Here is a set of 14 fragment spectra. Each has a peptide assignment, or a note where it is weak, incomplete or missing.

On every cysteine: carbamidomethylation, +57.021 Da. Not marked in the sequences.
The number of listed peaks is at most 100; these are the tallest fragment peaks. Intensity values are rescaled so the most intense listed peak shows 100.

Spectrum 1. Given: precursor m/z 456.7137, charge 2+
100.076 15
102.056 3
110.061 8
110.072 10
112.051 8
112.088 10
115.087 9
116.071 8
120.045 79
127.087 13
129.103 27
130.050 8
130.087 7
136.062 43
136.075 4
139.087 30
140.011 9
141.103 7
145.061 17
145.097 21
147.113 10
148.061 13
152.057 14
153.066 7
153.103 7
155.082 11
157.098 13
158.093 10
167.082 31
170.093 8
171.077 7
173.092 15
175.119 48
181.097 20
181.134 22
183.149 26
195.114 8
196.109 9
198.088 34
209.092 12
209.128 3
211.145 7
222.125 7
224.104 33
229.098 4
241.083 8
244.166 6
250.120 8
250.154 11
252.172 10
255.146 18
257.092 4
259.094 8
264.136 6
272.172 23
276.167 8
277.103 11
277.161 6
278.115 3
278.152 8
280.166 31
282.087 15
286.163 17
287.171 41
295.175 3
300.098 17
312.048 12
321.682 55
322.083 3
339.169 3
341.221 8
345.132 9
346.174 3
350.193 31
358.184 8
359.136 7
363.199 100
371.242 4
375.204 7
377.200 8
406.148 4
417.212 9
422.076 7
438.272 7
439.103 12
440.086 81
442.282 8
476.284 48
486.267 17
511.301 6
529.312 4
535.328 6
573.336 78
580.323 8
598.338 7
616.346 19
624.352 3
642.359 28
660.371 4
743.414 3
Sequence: ATS(ph)PISTR
Assignment confidence: confident
Competing matches: none found
Modifications: phosphorylation on S3
Error: +1.6 ppm
Matched intensity: 30%
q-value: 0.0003
Peak identities: y1 175.119, y2 276.167, y3 363.199, y4 476.284, y5 573.336, y5^2+ 287.171, b2 173.092, y1-NH3 158.093, y3-NH3 346.174, y6-H3PO4 642.359, y6-H3PO4^2+ 321.682, b2-H2O 155.082, b3-H2O 322.083, b4-H3PO4 339.169, a2 145.097, immonium R-NH3 112.088

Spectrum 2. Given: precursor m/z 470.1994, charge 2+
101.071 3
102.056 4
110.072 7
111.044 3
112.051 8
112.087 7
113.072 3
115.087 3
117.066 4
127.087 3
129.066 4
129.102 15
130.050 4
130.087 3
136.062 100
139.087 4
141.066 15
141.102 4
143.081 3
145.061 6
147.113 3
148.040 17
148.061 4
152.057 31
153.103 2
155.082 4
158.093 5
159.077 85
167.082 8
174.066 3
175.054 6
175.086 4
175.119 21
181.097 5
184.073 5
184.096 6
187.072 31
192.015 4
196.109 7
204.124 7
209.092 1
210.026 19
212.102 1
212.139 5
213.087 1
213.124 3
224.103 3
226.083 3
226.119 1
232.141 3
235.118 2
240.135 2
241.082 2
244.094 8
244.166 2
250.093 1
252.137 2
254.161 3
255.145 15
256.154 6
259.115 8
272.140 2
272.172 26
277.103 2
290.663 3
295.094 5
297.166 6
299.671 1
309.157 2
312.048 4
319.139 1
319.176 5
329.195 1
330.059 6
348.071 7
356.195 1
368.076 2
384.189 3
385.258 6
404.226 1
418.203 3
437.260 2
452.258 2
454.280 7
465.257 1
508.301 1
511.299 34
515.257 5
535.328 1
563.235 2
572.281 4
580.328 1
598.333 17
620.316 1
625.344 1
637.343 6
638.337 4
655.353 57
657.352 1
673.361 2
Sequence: DAGSGS(ph)LPR
Assignment confidence: probable
Competing matches: none found
Modifications: phosphorylation on S6
Error: -1.7 ppm
Matched intensity: 44%
Peak identities: y1 175.119, y2 272.172, y3 385.258, b2 187.072, b3 244.094, y1-NH3 158.093, y2-H2O 254.161, y2-NH3 255.145, y4-H3PO4 454.280, y5-H3PO4 511.299, y5-H3PO4^2+ 256.154, y6-H3PO4 598.333, y6-H3PO4^2+ 299.671, y7-H3PO4 655.353, b3-H2O 226.083, a2 159.077, int(AG-CO) 101.071, int(GS-CO) 117.066, int(AG) 129.066, int(GS) 145.061, immonium R-NH3 112.087

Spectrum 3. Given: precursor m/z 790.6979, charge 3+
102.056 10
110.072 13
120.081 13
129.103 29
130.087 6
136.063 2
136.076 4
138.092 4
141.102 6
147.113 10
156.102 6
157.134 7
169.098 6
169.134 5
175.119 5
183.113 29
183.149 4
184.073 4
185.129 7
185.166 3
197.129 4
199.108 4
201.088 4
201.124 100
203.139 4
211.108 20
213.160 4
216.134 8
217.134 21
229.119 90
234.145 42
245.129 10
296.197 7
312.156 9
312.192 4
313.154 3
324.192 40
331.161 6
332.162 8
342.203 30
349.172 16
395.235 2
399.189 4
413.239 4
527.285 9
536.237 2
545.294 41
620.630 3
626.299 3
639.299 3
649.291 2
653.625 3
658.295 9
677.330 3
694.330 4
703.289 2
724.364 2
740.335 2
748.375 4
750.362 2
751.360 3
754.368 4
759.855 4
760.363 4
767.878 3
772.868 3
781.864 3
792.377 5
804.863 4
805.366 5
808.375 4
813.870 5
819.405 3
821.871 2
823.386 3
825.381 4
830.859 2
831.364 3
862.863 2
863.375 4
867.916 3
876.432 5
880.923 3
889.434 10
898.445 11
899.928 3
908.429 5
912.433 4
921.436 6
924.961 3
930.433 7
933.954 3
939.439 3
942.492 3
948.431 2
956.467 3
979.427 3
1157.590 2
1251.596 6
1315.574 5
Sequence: EVLAPFSM(ox)SHTNGRTT(ph)PVDSK
Assignment confidence: likely
Competing matches: EVLAPFSM(ox)SHTNGRT(ph)TPVDSK (unlikely); EVLAPFSM(ox)SHT(ph)NGRTTPVDSK (unlikely)
Peak identities for the first candidate: y1 147.113, y2 234.145, y3 349.172, y5 545.294, y13^2+ 740.335, y17^2+ 979.427, b2 229.119, b3 342.203, b4 413.239, y1-H2O 129.103, y1-NH3 130.087, y2-H2O 216.134, y3-H2O 331.161, y5-H2O 527.285, y11-H3PO4 1157.590, y15-H3PO4^2+ 808.375, y17-H3PO4^2+ 930.433, b2-H2O 211.108, b3-H2O 324.192, a1 102.056, a2 201.124, int(AP-CO) 141.102, int(LA-CO) 157.134, int(AP) 169.098, int(PV-CO) 169.134, int(LA) 185.129, int(VL-CO) 185.166, int(PV) 197.129, int(VL) 213.160, int(PF-CO) 217.134, int(PF) 245.129, int(PVD) 312.156, int(PFS) 332.162, int(PVDS) 399.189, int(PFSM(ox)SH) 703.289, immonium H 110.072, immonium F 120.081

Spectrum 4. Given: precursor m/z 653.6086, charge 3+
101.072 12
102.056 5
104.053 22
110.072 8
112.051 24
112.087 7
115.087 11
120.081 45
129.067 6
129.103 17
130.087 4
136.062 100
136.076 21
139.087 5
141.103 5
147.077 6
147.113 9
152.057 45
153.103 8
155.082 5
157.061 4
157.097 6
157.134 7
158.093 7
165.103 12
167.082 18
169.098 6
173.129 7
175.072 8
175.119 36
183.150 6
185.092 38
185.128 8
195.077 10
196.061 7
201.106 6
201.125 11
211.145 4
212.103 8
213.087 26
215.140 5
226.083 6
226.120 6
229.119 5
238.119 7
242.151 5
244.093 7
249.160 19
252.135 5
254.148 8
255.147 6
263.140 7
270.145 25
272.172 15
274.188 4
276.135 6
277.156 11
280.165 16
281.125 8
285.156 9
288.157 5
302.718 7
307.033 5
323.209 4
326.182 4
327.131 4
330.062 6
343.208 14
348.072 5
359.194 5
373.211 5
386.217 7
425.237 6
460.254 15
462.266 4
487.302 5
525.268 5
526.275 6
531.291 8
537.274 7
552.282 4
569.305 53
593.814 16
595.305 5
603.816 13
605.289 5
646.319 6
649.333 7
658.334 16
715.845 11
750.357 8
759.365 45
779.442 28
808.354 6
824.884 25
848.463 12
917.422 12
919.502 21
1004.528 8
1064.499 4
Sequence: DPMSDEIRPSSDS(ph)VTSR
Assignment confidence: likely
Competing matches: DPMSDEIRPSS(ph)DSVTSR (unlikely)
Peak identities for the first candidate: y1 175.119, y4 462.266, y14^2+ 808.354, b2 213.087, y1-NH3 158.093, y5-H3PO4 531.291, y6-H3PO4 646.319, y9-H3PO4 917.422, y10-H3PO4^2+ 537.274, y11-H3PO4^2+ 593.814, y12-H3PO4^2+ 658.334, y13-H3PO4^2+ 715.845, y14-H3PO4^2+ 759.365, y15-H3PO4^2+ 824.884, b2-H2O 195.077, a2 185.092, int(VTS-H2O) 270.145, int(VTS) 288.157, immonium E 102.056, immonium M 104.053, immonium R-NH3 112.087

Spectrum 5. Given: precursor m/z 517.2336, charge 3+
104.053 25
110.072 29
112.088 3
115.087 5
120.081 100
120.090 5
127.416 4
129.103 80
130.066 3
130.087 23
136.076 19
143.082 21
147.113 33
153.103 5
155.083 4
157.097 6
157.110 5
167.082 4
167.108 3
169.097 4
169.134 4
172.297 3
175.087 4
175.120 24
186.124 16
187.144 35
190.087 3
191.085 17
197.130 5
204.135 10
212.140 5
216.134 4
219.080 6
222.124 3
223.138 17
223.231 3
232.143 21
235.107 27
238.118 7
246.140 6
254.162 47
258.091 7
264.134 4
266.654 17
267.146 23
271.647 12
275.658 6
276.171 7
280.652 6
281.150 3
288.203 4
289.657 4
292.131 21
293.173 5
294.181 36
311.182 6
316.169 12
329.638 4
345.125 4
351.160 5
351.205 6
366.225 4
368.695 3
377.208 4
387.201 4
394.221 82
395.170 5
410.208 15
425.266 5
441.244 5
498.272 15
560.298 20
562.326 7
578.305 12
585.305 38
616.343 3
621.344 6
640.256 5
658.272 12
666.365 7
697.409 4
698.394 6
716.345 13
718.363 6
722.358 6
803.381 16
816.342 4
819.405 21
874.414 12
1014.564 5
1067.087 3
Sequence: RPGT(ph)PSASMSGFFK
Assignment confidence: confident
Competing matches: none found
Modifications: phosphorylation on T4
Error: -0.4 ppm
Matched intensity: 54%
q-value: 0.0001
Peak identities: y1 147.113, y2 294.181, y4 498.272, y5 585.305, y6 716.345, y7 803.381, y8 874.414, b2 254.162, b3 311.182, y1-H2O 129.103, y1-NH3 130.087, y2-H2O 276.171, y12-NH3^2+ 640.256, b3-H2O 293.173, b4-H3PO4 394.221, b5-H3PO4^2+ 246.140, b6-H3PO4 578.305, b6-H2O 658.272, b6-H3PO4^2+ 289.657, b6-H2O^2+ 329.638, b8-H2O 816.342, b8-H3PO4^2+ 368.695, int(PG) 155.083, int(SM-CO) 191.085, int(SM) 219.080, int(SGF) 292.131, immonium M 104.053, immonium R-NH3 112.088, immonium F 120.081

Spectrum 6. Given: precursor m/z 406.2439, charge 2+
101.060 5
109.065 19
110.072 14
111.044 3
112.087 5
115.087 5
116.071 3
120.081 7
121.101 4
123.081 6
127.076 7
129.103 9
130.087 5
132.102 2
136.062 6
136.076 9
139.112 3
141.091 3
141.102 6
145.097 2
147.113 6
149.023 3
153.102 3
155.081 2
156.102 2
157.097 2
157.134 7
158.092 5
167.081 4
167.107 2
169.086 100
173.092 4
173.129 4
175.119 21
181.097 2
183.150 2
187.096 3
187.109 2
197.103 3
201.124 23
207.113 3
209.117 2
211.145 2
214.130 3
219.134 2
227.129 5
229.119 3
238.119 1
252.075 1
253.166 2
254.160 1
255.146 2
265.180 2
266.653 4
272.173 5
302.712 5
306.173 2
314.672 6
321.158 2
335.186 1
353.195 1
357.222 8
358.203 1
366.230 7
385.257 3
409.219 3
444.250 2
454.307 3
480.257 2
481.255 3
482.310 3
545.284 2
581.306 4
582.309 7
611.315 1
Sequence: KSNPPIR
Assignment confidence: probable
Competing matches: none found
Modifications: none
Error: +2.5 ppm
Matched intensity: 9%
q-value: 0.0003
Peak identities: y1 175.119, y3 385.257, y4 482.310, y1-NH3 158.092, b4-H2O 409.219, immonium R-NH3 112.087

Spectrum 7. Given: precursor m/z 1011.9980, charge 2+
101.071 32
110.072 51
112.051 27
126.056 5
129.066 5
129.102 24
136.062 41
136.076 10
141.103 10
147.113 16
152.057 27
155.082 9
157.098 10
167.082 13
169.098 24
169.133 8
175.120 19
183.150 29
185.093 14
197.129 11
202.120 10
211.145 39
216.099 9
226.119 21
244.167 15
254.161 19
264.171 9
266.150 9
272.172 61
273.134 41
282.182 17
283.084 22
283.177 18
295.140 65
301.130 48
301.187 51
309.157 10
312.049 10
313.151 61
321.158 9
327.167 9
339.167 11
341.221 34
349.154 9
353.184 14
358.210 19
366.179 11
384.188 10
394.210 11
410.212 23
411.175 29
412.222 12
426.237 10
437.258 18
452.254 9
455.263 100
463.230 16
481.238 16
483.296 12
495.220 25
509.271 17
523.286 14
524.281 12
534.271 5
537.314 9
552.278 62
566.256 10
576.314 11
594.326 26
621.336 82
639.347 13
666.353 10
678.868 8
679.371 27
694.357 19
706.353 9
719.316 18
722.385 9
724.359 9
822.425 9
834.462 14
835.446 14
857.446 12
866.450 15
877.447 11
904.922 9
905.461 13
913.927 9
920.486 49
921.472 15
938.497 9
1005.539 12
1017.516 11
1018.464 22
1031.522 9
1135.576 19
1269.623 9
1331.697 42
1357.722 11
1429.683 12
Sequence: LPAPSQPVSQPTTPS(ph)PGPGK
Assignment confidence: probable
Competing matches: none found
Modifications: phosphorylation on S15
Error: -0.4 ppm
Matched intensity: 44%
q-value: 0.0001
Peak identities: y1 147.113, y3 301.187, y4 358.210, y5 455.263, y7 719.316, y10 1018.464, y14 1429.683, b2 211.145, b3 282.182, b6 594.326, b10 1005.539, y1-H2O 129.102, y3-H2O 283.177, y6-H3PO4 524.281, y7-H3PO4 621.336, y8-H3PO4 722.385, y10-H3PO4 920.486, y12-H3PO4 1135.576, y14-H3PO4 1331.697, y14-H3PO4^2+ 666.353, y17-H3PO4^2+ 822.425, b3-H2O 264.171, b6-H2O 576.314, a2 183.150, int(PAP) 266.150, int(PSQ-H2O) 295.140, int(PGPG) 309.157, int(PSQ) 313.151, int(QPT) 327.167, int(PAPS) 353.184, int(APSQ) 384.188, int(SQPV) 412.222, int(PSQPV) 509.271, immonium Q 101.071

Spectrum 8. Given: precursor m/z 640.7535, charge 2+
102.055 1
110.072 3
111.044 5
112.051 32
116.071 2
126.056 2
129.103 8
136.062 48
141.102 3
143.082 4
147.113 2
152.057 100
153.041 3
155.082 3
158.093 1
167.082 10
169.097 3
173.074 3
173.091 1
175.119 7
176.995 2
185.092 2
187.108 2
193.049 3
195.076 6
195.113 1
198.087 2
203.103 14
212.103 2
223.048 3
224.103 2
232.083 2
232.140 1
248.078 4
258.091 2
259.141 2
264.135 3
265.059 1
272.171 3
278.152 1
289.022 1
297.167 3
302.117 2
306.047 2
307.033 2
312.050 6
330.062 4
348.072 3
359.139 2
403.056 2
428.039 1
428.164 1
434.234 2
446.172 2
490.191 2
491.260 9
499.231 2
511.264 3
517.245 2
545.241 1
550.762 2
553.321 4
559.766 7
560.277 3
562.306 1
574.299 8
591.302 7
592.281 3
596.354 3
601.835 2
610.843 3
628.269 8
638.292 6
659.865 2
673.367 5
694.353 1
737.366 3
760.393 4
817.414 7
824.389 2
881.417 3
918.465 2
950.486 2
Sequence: S(ph)MTGSVM(ox)GGTTR
Assignment confidence: possible
Competing matches: SMT(ph)GSVM(ox)GGTTR (unlikely)
Peak identities for the first candidate: y1 175.119, y4 434.234, y5 491.260, y6 638.292, y7 737.366, y8 824.389, y9 881.417, y1-NH3 158.093, y2-NH3 259.141, y7-CH4SO 673.367, y8-CH4SO 760.393, y9-CH4SO 817.414, y10-CH4SO 918.465, b3-H3PO4 302.117, b4-H3PO4 359.139, b5-H3PO4 446.172, b6-H3PO4 545.241

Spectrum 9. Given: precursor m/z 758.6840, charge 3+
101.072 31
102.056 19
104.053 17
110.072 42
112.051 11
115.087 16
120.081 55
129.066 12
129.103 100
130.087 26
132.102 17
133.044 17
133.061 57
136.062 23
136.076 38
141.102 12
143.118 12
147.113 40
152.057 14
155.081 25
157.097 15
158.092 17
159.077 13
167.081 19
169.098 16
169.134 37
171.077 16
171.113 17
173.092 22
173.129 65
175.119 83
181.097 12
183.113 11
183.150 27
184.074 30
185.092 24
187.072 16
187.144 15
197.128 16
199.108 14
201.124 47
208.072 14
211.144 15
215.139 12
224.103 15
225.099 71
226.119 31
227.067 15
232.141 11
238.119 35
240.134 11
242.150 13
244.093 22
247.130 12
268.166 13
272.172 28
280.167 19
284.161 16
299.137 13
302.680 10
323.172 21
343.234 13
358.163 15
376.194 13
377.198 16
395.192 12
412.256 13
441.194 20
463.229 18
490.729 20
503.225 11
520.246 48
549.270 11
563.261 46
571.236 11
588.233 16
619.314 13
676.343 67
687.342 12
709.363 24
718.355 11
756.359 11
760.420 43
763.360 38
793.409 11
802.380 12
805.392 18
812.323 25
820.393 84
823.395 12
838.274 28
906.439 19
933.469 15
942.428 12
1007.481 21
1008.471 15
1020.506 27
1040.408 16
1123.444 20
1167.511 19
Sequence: DRS(ph)DSGASLATLSLGSGVGSGSGR
Assignment confidence: possible
Competing matches: DRSDS(ph)GASLATLSLGSGVGSGSGR (possible); DRSDSGAS(ph)LATLSLGSGVGSGSGR (unlikely)
Peak identities for the first candidate: y1 175.119, y2 232.141, y4 376.194, y5 463.229, y6 520.246, y7 619.314, y8 676.343, y9 763.360, y10 820.393, y11 933.469, y12 1020.506, b10 1040.408, b11^2+ 571.236, y1-NH3 158.092, y6-NH3 503.225, y10-H2O 802.380, b8-H2O 838.274, b10-H3PO4 942.428, b11-H2O 1123.444

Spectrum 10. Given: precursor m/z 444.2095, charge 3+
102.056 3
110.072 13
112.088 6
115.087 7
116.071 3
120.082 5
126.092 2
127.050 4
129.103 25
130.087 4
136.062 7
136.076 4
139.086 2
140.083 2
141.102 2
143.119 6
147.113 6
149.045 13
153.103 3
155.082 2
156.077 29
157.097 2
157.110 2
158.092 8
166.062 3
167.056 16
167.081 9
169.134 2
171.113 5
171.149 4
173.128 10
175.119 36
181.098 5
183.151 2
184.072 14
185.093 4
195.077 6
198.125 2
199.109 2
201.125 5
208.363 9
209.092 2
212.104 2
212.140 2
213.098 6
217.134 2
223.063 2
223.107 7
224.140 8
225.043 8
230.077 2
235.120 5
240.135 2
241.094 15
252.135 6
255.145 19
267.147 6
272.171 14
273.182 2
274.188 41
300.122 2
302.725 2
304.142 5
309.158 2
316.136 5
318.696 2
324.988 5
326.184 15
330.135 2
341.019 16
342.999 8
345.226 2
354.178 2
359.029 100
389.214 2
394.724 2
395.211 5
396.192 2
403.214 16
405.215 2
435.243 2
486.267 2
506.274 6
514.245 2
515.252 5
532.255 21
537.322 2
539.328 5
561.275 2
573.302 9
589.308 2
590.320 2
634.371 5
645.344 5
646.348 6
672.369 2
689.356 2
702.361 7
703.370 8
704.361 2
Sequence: (ac)-SKS(ph)PHVSPDVR
Assignment confidence: possible
Competing matches: (ac)-S(ph)KSPHVSPDVR (unlikely)
Peak identities for the first candidate: y1 175.119, y2 274.188, y3 389.214, y4 486.267, y5 573.302, y6 672.369, y7^2+ 405.215, b5^2+ 330.135, y1-H2O 157.110, y1-NH3 158.092, b2-H2O 240.135, b5-H3PO4 561.275, a1 102.056, immonium H 110.072, immonium R-NH3 112.088

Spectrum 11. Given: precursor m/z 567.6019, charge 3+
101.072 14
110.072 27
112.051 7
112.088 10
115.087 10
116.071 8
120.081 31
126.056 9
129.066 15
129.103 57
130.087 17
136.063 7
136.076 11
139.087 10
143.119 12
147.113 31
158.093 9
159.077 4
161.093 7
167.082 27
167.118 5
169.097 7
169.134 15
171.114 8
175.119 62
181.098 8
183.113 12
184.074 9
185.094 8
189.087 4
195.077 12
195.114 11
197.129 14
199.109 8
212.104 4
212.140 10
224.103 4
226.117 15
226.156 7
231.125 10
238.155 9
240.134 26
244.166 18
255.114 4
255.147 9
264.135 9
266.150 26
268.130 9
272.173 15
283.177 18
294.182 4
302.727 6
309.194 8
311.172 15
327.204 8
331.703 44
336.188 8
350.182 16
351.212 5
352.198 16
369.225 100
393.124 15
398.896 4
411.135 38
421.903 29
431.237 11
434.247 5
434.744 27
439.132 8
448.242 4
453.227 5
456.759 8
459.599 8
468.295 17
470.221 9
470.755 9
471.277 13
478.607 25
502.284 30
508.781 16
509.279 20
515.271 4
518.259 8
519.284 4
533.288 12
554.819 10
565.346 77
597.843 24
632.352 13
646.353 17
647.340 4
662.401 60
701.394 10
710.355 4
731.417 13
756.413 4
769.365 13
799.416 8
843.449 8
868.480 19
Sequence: AGLS(ph)PTKHS(ph)PPVPPR
Assignment confidence: confident
Competing matches: none found
Modifications: phosphorylation on S4 and phosphorylation on S9
Error: -0.6 ppm
Matched intensity: 40%
Peak identities: y1 175.119, y2 272.173, y3 369.225, y4 468.295, y5 565.346, y5^2+ 283.177, y6 662.401, y6^2+ 331.703, b2 129.066, y1-NH3 158.093, y2-NH3 255.147, y3-H2O 351.212, y3-NH3 352.198, y7-H3PO4 731.417, y8-H3PO4 868.480, y8-H3PO4^2+ 434.744, y11-H3PO4^2+ 597.843, b4-H3PO4 311.172, a2 101.072, int(PPV) 294.182, int(PTK-H2O) 309.194, int(PTK) 327.204, immonium H 110.072, immonium R-NH3 112.088

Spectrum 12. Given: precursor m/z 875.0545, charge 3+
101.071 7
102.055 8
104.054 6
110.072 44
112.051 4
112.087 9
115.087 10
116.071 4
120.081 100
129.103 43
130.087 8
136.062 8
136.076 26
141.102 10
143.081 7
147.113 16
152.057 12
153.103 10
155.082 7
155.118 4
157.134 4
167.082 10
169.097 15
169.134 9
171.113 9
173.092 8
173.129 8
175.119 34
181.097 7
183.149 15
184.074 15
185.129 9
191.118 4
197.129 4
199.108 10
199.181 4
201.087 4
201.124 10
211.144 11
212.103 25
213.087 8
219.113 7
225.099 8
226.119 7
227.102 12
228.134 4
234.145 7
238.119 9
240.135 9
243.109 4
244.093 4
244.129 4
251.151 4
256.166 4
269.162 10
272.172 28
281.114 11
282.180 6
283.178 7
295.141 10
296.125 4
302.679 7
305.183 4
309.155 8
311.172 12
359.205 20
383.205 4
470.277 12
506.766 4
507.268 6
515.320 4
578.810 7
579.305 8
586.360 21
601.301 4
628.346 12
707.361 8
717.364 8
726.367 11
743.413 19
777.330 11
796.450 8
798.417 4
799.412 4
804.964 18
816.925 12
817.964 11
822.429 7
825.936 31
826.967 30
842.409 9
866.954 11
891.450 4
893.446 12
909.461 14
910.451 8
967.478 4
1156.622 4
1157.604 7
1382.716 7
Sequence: TPNGDTRPMS(ph)PMSYVSGHGTPTPR
Assignment confidence: possible
Competing matches: TPNGDTRPMSPMSY(ph)VSGHGTPTPR (unlikely); TPNGDTRPMSPMS(ph)YVSGHGTPTPR (unlikely); T(ph)PNGDTRPMSPMSYVSGHGTPTPR (unlikely)
Peak identities for the first candidate: y1 175.119, y2 272.172, y4 470.277, y6 628.346, y7^2+ 383.205, y8 822.429, y9 909.461, b2 199.108, y9-H2O 891.450, b2-H2O 181.097, b3-H2O 295.141, b3-NH3 296.125, a2 171.113, precursor-H3PO4^3+ 842.409, int(VSG-H2O) 226.119, int(VSG) 244.129, immonium M 104.054, immonium H 110.072, immonium R-NH3 112.087, immonium Y 136.076

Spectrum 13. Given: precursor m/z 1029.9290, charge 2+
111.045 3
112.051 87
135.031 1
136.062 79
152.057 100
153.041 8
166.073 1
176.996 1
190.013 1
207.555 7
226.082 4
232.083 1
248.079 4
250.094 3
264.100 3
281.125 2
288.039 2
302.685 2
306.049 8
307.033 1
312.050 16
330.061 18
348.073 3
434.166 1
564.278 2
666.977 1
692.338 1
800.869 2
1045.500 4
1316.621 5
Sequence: NPSSNY(ph)PSSPQQQGGTSSR
Assignment confidence: unlikely
Competing matches: NPS(ph)SNYPSSPQQQGGTSSR (unlikely); NPSS(ph)NYPSSPQQQGGTSSR (unlikely); NPSSNYPSS(ph)PQQQGGTSSR (unlikely)
Peak identities for the first candidate: y6 564.278, y7 692.338, y10 1045.500, y13 1316.621, b3-H2O 281.125

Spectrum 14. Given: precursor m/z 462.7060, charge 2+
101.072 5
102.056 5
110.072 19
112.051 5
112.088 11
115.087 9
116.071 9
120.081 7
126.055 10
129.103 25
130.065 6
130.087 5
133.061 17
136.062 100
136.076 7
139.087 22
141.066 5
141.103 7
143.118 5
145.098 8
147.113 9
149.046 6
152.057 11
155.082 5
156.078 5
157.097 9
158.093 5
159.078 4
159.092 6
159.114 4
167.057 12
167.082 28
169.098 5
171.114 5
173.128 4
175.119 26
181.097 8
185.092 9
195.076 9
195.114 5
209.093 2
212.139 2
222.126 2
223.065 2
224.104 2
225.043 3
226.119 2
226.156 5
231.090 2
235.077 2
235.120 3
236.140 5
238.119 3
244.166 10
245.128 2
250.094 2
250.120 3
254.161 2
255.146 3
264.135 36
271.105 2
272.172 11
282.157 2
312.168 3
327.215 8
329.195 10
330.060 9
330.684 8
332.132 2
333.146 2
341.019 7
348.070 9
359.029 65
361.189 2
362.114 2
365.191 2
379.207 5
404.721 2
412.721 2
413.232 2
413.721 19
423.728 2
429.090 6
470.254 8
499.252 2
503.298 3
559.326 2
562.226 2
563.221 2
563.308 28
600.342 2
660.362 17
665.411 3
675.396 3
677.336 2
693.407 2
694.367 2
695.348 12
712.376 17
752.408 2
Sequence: S(ph)PPPHGPR
Assignment confidence: confident
Competing matches: none found
Modifications: phosphorylation on S1
Error: -4.3 ppm
Matched intensity: 28%
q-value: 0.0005
Peak identities: y1 175.119, y2 272.172, y3 329.195, y5 563.308, y5^2+ 282.157, y6 660.362, y6^2+ 330.684, y7^2+ 379.207, b3 362.114, y1-NH3 158.093, y2-H2O 254.161, y2-NH3 255.146, y3-NH3 312.168, b2-H3PO4 167.082, b3-H3PO4 264.135, b4-H3PO4 361.189, precursor-H3PO4^2+ 413.721, immonium H 110.072, immonium R-NH3 112.088

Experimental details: Sample source (organism): Neurospora crassa. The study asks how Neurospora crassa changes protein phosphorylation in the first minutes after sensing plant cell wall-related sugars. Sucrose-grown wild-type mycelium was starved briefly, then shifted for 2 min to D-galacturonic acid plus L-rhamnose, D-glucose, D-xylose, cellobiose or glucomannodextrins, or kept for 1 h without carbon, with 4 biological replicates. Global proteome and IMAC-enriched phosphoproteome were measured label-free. Protein cleavage by trypsin. MS/MS acquired on Q Exactive.